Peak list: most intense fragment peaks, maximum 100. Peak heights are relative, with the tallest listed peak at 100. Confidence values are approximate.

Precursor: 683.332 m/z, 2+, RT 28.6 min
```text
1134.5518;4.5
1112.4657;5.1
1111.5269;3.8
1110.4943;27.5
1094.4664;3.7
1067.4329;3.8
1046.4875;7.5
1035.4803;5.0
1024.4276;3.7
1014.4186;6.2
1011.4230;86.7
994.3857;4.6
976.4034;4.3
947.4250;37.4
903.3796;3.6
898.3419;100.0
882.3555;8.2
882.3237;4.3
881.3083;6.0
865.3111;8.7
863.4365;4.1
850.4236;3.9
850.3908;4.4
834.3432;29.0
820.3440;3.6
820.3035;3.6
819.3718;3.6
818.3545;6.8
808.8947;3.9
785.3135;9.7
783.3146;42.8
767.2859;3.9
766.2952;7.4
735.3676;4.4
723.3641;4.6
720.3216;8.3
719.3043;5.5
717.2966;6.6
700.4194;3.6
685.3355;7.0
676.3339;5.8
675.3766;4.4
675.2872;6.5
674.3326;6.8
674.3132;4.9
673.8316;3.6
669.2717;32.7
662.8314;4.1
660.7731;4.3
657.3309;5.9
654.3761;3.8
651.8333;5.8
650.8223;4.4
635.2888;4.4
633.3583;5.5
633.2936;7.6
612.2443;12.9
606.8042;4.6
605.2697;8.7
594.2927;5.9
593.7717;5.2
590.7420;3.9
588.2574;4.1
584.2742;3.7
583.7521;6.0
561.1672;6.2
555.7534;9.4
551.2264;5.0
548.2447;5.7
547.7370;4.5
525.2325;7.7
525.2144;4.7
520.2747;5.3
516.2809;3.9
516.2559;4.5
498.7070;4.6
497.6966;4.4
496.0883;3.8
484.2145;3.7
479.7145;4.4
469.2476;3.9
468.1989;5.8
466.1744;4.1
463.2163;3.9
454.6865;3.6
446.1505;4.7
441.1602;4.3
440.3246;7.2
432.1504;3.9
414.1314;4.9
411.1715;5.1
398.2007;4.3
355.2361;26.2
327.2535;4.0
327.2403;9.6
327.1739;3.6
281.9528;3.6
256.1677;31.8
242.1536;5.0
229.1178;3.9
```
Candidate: AALVIDNGSGM[Oxidation]C[Propionamide]K, probability 99%
Formula: C55H96N16O20S2
Intensity explained: 57%
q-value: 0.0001
Precursor neutral mass: 1364.649 Da
Residues the ladder does not order: A1-L3, M11-K13
Assignments: 229.1178 [internal-ID], 256.1677 [b3], 327.2403 [a4], 355.2361 [b4], 441.1602 [y8-NH3++], 468.1989 [y3], 497.6966 [y9-NH3++], 525.2144 [y4], 555.7534 [y10++], 605.2697 [y6-CH4SO], 612.2443 [y5], 669.2717 [y6], 674.3326 [precursor-H2O++], 766.2952 [y7-NH3], 783.3146 [y7], 834.3432 [y8-CH4SO], 881.3083 [y8-NH3], 898.3419 [y8], 947.4250 [y9-CH4SO], 994.3857 [y9-NH3], 1011.4230 [y9], 1110.4943 [y10]

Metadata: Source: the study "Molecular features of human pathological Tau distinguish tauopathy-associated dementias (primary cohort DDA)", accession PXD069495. The sample material stems from Homo sapiens. Recorded for this sample: material: cerebral cortex; clinical group: Alzheimer disease; extract: sarkosyl-insoluble fraction. The digesting enzyme was trypsin. The spectra were recorded on timsTOF Pro.